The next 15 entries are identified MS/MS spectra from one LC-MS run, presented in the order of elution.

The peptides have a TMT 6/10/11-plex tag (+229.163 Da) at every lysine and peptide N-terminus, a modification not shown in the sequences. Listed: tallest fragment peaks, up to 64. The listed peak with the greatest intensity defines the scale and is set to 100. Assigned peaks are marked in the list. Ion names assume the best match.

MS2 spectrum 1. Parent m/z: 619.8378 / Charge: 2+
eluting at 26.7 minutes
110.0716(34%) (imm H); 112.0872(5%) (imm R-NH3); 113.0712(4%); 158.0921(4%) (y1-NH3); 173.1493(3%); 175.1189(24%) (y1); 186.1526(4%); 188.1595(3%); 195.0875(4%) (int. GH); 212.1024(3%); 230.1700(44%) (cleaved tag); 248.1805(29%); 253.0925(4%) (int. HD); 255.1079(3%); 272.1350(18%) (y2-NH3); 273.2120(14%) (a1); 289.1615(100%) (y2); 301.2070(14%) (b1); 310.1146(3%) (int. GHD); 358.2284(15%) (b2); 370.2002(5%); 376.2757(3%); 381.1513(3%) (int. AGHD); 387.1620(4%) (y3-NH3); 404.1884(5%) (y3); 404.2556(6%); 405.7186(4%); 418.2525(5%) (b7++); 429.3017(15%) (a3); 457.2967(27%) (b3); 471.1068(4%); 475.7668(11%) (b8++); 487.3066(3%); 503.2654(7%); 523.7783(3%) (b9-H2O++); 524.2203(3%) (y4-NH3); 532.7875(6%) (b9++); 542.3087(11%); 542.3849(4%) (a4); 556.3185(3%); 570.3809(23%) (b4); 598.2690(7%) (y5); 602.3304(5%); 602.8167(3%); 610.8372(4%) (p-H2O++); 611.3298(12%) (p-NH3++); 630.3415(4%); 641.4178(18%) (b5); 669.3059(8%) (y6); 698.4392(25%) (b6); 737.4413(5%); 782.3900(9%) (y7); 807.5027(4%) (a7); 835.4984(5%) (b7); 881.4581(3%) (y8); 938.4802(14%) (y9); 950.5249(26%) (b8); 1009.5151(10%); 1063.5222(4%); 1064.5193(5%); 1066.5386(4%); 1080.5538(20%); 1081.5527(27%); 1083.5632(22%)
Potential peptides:
  AGVLAGHDNR, 0.99
Formula: C49[13C]4H88N17[15N]O16 | Mass error: -9.7 ppm

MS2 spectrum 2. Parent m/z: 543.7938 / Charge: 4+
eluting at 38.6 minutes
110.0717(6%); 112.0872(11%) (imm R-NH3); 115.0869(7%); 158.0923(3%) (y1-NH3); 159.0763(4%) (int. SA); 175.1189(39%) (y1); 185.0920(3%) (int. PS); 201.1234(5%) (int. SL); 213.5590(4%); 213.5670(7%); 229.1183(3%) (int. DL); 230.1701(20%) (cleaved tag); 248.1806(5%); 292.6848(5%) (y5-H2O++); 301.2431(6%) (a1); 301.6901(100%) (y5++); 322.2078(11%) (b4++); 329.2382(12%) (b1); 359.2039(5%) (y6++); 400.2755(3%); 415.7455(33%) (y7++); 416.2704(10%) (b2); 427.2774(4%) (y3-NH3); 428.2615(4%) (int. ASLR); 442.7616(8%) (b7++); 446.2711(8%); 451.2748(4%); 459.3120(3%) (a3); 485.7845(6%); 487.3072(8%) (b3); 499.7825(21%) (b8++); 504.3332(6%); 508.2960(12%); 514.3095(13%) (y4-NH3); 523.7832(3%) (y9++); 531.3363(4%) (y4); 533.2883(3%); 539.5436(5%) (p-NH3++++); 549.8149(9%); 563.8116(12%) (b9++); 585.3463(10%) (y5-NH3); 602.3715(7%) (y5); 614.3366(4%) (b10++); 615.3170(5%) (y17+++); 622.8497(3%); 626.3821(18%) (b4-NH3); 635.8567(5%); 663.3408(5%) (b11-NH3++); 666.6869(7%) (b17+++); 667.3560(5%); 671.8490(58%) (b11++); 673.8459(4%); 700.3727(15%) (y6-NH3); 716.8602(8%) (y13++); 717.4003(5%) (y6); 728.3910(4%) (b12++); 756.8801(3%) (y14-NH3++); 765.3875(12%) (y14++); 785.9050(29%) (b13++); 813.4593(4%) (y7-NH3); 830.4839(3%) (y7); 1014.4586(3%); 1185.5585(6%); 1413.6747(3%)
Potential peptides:
  VSARPSGNQTDLDASLRR, 0.99
Formula: C86[13C]4H155N30[15N]O31 | Mass error: -6.8 ppm

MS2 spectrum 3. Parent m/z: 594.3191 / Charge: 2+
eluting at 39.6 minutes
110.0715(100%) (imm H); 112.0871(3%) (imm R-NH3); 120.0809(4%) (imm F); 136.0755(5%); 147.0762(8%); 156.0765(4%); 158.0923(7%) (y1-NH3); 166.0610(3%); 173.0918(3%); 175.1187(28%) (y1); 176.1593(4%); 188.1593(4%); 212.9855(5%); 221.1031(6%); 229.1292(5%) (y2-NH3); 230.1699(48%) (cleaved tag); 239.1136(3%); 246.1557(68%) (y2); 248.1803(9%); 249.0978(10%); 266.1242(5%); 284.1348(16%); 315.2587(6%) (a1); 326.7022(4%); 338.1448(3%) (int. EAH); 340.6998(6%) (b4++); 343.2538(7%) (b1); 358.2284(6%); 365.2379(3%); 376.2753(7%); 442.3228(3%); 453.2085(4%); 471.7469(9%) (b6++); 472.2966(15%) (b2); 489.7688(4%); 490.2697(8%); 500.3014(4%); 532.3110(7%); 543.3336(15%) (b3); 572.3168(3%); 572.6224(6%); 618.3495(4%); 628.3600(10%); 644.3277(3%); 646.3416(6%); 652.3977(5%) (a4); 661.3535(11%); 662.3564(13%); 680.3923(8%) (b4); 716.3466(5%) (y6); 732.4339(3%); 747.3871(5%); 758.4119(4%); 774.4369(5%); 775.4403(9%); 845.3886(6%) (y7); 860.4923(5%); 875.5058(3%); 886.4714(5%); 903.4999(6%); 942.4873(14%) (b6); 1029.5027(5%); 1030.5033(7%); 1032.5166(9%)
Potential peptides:
  IEAHFDAR, 0.99
Formula: C50[13C]4H83N14[15N]O15 | Mass error: -5.1 ppm

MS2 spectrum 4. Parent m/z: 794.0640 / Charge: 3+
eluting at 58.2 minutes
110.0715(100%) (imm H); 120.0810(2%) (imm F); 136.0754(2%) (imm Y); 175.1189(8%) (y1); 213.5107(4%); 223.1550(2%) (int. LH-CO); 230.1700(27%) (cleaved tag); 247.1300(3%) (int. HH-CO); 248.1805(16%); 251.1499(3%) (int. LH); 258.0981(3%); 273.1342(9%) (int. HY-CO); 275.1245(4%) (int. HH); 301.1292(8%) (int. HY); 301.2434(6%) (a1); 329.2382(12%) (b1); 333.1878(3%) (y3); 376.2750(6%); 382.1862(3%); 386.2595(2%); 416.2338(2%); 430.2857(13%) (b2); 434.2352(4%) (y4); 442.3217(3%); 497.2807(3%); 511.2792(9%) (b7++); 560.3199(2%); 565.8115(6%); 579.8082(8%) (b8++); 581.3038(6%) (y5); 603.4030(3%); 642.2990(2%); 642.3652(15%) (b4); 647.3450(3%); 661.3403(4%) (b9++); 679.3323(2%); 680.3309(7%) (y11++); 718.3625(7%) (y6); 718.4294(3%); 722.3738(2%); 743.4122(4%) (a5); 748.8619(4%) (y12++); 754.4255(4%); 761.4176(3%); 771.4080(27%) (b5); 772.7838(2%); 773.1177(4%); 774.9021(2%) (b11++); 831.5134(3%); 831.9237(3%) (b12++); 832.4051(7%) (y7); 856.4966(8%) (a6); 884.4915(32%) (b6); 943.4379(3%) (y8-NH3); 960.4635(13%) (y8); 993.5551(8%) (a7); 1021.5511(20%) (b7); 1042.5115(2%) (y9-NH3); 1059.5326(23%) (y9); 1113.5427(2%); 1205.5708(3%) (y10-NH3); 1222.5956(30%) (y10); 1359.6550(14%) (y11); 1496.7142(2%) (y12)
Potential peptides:
  VTPDELHHYVQNHFTSAR, 0.99
Formula: C103[13C]4H159N30[15N]O31 | Mass error: -9.3 ppm

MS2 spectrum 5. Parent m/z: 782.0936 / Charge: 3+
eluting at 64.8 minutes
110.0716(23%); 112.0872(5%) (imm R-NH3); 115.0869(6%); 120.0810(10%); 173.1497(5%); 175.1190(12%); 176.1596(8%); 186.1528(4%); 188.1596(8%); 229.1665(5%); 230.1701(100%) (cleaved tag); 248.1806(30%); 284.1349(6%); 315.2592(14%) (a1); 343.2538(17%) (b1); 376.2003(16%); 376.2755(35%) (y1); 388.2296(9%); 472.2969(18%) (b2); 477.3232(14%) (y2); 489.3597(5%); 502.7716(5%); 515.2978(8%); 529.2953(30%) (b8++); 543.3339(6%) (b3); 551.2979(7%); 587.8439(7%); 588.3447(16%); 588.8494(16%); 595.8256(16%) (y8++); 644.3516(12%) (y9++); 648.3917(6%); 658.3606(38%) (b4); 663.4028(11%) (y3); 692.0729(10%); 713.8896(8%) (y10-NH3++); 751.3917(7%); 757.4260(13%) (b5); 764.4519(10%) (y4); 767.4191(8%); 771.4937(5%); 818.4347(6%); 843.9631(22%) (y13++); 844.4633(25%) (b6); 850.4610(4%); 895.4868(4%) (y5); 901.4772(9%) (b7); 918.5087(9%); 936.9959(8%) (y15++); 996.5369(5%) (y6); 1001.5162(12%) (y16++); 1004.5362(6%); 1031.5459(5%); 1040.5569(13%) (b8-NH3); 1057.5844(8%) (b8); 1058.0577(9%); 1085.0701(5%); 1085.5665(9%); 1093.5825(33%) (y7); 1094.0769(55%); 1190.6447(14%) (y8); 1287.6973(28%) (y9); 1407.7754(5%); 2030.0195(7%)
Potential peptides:
  LEADVSGRPPPTMTWTK, 0.99
Formula: C99[13C]8H172N24[15N]2O30S | Mass error: -3.1 ppm

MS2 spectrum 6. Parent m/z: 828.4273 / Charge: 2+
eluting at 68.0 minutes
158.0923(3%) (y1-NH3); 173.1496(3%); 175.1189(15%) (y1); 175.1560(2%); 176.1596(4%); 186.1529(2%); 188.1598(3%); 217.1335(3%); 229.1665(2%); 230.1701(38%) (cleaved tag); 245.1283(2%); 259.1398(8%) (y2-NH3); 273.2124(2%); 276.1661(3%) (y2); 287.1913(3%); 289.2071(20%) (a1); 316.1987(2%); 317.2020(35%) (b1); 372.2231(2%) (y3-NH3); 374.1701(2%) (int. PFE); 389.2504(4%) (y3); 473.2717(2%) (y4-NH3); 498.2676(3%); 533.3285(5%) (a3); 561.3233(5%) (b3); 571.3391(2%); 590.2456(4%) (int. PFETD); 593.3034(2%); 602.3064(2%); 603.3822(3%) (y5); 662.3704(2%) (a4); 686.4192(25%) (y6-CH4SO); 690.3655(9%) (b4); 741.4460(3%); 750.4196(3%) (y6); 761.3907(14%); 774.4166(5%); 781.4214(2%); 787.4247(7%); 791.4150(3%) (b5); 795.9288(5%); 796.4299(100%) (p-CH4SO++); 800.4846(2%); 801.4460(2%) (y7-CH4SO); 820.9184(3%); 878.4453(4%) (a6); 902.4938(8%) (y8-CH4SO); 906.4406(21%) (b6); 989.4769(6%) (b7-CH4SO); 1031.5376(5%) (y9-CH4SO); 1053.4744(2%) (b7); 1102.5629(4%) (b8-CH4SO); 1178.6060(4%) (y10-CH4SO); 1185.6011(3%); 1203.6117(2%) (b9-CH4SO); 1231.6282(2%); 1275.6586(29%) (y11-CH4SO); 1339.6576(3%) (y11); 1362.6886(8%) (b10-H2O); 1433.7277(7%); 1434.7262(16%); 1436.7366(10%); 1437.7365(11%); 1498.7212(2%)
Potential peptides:
  SPFETDM[Oxidation]LTLTR, 0.99
Formula: C69[13C]4H119N16[15N]O24S | Mass error: -2.3 ppm

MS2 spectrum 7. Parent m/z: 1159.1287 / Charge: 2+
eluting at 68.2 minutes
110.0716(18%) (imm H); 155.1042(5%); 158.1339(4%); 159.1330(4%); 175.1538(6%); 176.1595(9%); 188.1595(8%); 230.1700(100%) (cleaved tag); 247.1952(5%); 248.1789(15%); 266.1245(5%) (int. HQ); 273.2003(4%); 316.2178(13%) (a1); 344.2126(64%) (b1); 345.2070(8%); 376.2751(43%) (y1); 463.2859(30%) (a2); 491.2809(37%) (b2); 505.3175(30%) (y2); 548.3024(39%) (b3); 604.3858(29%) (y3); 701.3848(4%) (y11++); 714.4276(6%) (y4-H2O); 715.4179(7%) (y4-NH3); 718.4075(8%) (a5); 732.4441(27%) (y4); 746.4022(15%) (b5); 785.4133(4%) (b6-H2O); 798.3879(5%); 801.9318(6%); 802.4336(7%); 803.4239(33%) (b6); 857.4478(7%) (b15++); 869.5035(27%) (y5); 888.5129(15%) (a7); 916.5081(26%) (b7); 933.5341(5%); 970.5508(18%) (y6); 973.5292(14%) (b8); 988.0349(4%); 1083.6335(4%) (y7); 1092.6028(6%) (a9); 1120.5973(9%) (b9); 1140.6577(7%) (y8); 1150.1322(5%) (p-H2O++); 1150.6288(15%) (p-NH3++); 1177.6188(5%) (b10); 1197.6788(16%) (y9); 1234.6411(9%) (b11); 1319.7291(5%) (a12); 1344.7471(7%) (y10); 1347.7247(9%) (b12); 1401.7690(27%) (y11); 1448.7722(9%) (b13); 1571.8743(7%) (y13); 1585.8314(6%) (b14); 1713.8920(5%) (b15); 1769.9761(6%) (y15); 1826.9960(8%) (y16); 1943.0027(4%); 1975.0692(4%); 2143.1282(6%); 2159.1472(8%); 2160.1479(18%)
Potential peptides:
  NFGPTGIGFGGLTHQVEK, 0.99
Formula: C100[13C]8H167N25[15N]2O29 | Mass error: -8.8 ppm

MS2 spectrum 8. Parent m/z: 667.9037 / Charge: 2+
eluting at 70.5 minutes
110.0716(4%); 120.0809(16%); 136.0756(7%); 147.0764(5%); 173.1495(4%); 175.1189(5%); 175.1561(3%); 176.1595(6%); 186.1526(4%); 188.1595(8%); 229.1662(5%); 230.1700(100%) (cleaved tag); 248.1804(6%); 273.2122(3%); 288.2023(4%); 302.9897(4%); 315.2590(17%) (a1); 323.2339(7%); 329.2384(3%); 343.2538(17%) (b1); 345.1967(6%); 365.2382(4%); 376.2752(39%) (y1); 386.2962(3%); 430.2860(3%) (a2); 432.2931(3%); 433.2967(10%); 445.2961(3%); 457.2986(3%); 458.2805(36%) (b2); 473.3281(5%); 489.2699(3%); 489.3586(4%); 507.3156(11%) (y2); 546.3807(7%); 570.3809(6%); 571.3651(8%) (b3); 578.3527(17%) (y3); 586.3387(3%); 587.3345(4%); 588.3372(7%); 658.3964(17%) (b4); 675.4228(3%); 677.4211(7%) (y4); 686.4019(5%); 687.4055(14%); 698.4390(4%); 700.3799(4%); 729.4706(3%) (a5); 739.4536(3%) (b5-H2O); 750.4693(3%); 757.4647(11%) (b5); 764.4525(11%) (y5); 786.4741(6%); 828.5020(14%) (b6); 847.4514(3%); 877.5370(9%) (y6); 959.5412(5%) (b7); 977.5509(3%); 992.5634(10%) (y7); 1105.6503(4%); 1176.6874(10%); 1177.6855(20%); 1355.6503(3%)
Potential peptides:
  IDLSVAMK, 0.99
Formula: C54[13C]8H109N11[15N]2O16S | Mass error: -8.7 ppm
Probably co-isolated: AMGVVVATGVNTEIGK [z=3] - y2 433.2967, b3 489.2699, y3 546.3807, b4 588.3372, y4 675.4228, b5 687.4055, b6 786.4741

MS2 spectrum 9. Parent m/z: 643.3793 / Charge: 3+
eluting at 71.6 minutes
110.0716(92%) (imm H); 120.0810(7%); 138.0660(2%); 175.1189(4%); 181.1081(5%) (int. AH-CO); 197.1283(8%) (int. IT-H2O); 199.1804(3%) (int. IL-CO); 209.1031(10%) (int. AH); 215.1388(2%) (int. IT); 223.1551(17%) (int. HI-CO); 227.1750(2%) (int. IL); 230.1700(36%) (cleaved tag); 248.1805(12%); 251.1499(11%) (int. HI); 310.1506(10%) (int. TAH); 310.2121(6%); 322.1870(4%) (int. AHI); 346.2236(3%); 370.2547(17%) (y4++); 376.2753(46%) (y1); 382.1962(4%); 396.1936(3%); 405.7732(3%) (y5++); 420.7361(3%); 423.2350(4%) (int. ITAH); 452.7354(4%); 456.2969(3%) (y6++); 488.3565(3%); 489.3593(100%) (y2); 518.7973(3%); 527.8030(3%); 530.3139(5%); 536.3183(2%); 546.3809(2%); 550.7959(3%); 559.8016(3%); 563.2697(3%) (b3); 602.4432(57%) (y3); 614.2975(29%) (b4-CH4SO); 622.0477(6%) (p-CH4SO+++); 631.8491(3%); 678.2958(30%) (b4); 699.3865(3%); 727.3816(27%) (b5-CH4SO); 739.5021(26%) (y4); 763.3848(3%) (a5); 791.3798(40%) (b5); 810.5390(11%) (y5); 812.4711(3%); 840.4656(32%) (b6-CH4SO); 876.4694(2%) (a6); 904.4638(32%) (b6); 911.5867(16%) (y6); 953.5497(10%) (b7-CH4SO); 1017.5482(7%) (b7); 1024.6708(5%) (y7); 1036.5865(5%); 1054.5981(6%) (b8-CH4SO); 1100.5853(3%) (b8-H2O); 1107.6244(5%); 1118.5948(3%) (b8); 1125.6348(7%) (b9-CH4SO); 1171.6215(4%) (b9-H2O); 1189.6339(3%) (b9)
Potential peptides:
  M[Oxidation]GEDILITAHILK, 0.99
Formula: C81[13C]8H152N18[15N]2O24S | Mass error: -3.0 ppm

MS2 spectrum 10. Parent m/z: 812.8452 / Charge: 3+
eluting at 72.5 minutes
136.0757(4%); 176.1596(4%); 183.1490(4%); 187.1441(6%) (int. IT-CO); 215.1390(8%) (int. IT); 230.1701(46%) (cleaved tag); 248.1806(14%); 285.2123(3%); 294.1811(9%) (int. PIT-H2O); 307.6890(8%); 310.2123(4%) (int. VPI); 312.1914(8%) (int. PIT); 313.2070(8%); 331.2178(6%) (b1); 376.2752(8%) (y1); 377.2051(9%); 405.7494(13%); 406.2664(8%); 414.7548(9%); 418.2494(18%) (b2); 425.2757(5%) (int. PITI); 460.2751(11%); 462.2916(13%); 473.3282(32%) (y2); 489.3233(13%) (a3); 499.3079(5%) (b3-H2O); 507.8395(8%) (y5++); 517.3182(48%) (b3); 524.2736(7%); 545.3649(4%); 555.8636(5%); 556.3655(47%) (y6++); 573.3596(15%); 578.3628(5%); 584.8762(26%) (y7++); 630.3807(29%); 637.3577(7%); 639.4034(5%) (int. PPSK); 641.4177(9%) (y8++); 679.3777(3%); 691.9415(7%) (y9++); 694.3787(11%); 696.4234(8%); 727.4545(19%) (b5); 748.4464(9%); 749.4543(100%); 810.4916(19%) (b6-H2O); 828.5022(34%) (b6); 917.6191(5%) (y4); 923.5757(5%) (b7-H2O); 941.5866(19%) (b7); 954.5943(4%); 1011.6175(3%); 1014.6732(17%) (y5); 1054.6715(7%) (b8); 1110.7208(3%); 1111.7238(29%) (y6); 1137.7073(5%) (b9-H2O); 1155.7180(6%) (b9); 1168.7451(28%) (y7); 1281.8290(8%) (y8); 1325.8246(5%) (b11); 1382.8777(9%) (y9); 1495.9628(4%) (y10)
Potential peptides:
  TSVPITIITLGPPSKPK, 0.99
Formula: C105[13C]12H201N22[15N]3O29 | Mass error: -8.1 ppm

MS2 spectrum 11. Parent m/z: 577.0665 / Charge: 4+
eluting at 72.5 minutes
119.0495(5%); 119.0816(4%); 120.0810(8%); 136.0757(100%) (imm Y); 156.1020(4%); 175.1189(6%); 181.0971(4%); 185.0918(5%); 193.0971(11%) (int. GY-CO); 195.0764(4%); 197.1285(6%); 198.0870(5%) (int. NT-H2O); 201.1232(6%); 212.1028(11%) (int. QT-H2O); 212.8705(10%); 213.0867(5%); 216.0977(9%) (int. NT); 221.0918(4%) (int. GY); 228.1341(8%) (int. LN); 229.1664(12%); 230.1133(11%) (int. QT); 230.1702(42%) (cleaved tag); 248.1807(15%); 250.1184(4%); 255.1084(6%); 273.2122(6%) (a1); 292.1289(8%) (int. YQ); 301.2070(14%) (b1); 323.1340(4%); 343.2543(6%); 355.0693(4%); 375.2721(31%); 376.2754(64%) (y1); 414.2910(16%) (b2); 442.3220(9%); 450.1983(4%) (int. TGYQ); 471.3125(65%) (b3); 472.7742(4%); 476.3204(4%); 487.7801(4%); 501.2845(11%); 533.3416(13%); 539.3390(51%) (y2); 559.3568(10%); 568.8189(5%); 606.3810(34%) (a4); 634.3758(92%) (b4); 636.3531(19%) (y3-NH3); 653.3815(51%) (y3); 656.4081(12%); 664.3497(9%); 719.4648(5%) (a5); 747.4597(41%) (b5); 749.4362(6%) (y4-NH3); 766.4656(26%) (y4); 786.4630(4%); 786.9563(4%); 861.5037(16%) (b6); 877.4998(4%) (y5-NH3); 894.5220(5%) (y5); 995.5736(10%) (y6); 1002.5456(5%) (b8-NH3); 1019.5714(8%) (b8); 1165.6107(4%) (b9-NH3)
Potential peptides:
  AIGYLNTGYQTQLNYK, 0.99
Formula: C100[13C]8H167N23[15N]2O30 | Mass error: -6.5 ppm

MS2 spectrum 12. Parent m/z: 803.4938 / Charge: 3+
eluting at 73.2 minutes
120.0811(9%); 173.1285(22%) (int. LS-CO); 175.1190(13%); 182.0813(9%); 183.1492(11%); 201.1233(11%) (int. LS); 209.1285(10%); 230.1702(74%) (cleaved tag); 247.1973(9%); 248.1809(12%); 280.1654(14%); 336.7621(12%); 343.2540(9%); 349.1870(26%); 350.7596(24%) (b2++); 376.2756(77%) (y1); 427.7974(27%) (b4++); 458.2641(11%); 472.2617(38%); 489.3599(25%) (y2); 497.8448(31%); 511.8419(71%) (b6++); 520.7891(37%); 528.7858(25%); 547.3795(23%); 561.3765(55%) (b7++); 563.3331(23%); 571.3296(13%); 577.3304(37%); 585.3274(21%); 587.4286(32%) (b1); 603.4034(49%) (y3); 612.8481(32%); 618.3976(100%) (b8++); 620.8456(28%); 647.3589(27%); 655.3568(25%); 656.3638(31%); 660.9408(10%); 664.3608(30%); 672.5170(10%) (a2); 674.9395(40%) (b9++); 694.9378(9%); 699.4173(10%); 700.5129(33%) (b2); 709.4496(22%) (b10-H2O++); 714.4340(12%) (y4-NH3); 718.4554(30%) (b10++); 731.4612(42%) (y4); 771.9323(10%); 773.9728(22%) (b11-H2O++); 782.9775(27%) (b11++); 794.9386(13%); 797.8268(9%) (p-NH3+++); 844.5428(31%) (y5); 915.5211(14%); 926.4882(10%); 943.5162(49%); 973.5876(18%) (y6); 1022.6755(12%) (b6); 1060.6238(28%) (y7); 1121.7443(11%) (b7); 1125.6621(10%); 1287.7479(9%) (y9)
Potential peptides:
  KLPGPAVNLSEIQNIK, 0.99
Formula: C101[13C]12H193N24[15N]3O29 | Mass error: -7.3 ppm

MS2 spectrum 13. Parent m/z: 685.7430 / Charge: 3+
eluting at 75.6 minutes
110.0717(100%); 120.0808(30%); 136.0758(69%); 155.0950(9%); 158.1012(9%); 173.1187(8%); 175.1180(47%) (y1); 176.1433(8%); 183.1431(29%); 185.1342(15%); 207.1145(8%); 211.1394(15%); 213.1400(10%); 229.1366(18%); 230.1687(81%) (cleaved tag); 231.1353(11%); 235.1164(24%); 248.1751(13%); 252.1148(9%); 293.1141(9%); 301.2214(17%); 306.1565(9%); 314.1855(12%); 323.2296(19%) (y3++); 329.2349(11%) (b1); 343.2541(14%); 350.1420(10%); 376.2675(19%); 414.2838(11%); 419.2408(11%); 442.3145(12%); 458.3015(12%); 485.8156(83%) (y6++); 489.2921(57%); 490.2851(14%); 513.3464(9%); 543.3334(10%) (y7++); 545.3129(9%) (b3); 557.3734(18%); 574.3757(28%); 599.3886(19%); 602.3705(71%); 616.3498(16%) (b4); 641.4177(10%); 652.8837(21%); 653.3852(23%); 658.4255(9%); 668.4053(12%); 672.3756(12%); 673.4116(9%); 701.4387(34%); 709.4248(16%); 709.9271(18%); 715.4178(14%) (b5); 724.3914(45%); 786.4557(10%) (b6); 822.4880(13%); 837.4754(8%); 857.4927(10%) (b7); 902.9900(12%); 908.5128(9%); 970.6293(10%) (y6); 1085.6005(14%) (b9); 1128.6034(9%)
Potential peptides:
  VSEAVAALDPIDLKR, 0.99
Formula: C86[13C]8H161N21[15N]2O27 | Mass error: -3.4 ppm

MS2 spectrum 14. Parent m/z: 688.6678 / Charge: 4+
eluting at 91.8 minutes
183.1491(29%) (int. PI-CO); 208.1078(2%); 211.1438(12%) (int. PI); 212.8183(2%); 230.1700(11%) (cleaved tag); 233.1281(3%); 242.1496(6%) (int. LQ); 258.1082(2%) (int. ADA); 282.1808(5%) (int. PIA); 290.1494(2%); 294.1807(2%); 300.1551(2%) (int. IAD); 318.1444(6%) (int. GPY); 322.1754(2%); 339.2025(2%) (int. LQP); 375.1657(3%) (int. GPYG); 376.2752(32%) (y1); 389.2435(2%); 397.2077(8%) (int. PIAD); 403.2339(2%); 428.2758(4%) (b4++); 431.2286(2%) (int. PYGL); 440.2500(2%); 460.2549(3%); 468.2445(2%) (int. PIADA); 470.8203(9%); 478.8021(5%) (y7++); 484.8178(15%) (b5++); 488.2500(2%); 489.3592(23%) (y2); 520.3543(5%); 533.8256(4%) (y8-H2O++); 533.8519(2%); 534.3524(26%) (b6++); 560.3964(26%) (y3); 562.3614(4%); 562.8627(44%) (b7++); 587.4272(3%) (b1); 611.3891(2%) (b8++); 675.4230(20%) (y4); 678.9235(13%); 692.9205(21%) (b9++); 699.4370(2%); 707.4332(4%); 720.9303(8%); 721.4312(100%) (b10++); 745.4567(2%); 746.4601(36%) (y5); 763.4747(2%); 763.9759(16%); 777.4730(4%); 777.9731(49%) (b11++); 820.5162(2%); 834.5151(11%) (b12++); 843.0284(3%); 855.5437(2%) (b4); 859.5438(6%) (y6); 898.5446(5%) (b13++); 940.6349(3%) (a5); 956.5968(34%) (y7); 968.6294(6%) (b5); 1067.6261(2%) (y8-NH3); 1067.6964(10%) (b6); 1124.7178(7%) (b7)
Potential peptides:
  KGPNIVGPYGLLQPIADALK, 0.99
Formula: C120[13C]12H218N27[15N]3O32 | Mass error: -8.9 ppm

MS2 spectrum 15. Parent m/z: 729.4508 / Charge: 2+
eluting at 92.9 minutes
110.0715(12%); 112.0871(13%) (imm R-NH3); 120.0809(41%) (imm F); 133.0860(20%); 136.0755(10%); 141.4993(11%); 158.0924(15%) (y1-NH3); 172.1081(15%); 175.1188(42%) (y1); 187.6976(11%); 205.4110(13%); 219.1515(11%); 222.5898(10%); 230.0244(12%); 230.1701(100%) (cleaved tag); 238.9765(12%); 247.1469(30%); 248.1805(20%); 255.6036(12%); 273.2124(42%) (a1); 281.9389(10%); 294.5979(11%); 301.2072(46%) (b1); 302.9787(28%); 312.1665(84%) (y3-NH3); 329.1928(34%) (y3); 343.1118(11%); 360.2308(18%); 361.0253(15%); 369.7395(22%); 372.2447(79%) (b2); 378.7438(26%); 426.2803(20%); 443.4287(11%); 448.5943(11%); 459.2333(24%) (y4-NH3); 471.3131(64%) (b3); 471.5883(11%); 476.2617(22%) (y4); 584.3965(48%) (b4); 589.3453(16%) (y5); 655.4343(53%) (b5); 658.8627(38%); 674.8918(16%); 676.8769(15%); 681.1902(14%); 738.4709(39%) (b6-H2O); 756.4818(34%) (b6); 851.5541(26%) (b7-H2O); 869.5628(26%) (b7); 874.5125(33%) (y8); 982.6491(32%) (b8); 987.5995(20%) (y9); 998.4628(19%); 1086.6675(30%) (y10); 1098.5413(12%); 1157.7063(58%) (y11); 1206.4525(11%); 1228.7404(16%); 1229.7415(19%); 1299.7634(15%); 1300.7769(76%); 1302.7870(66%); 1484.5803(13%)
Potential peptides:
  AAVLATLLFPGR, 0.99
Formula: C66[13C]4H117N16[15N]O16 | Mass error: -6.7 ppm

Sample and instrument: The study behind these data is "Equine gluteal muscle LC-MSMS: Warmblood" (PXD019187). The sample derives from Equus caballus. Recorded for this sample: strain: Warmblood; material: gluteus medius muscle; mixed groups: myofibrillar myopathy and control horses in one TMT10 set; extract: RIPA buffer protein extract, tryptic peptides. Proteins were proteolysed with trypsin. Data acquired on Q Exactive HF.